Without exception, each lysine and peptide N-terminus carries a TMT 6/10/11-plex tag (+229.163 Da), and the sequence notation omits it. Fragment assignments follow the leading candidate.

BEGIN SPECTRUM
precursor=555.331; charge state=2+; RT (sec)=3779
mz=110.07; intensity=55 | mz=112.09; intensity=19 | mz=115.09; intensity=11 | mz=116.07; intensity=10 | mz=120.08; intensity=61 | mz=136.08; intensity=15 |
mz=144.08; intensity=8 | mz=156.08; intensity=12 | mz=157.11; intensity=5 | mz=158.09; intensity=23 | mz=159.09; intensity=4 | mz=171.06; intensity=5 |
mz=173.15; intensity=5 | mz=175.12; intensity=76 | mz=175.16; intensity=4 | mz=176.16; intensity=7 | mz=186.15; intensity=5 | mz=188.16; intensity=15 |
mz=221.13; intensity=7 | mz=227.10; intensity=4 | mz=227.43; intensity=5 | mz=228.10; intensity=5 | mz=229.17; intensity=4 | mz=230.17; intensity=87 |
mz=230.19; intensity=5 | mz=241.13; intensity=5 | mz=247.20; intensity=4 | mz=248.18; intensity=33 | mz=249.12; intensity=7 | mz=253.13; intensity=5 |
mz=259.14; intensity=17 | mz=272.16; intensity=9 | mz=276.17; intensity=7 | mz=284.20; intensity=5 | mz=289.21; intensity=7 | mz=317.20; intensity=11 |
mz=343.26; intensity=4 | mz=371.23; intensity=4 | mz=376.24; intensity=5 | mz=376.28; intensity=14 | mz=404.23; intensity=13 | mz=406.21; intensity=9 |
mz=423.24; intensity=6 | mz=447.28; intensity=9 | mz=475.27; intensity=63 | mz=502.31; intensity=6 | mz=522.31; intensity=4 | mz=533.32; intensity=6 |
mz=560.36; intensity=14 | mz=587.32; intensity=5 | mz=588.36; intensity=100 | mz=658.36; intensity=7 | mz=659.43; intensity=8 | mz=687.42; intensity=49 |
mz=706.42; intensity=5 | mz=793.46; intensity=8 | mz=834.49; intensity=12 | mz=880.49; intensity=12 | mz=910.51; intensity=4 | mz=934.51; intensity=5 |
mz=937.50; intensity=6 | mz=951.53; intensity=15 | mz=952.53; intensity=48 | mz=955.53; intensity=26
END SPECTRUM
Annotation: y1 +R = 175.12, y2 +T = 276.17, y3 +F = 423.24, y4 +V = 522.31, y6 +AL = 706.42, y7 +S = 793.46, b1 +S = 317.20, b2 +S = 404.23, b3 +A = 475.27, b4 +L = 588.36, b5 +V = 687.42, b6 +F = 834.49, y1-18 = 157.11, y1-17 = 158.09, y2-17 = 259.14, y3-17 = 406.21, a1 = 289.21, a2 = 376.24, a3 = 447.28, a4 = 560.36, a5 = 659.43, internal FT-28 = 221.13, internal FT = 249.12, internal SAL = 272.16, internal ALV = 284.20, internal SALV = 371.23, imm. R-17 = 112.09, imm. F = 120.08, whole tag = 230.17
Interpretation: SSALVFTR
How sure: secure, 99%
Alternatives: none
Elemental formula: C47[13C]4H85N12[15N]O14 | Bonds covered: 7 of 7 | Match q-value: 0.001 | Precursor neutral mass: 1108.647 Da

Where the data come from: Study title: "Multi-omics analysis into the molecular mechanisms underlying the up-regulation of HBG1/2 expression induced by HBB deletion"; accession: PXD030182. The sample comes from Homo sapiens. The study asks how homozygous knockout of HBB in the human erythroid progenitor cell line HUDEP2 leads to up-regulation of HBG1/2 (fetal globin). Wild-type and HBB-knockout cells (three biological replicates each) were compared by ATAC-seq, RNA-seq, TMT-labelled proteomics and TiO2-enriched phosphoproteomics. FASP trypsin digestion, 6-plex TMT labelling, HPLC peptide fractionation, TiO2 phosphopeptide enrichment; nano-LC (EASY-nLC 1000) C18 gradient with formic acid/acetonitrile, Orbitrap Exploris 480, DDA top-15 HCD. Protease used: trypsin. Fragmentation | HCD.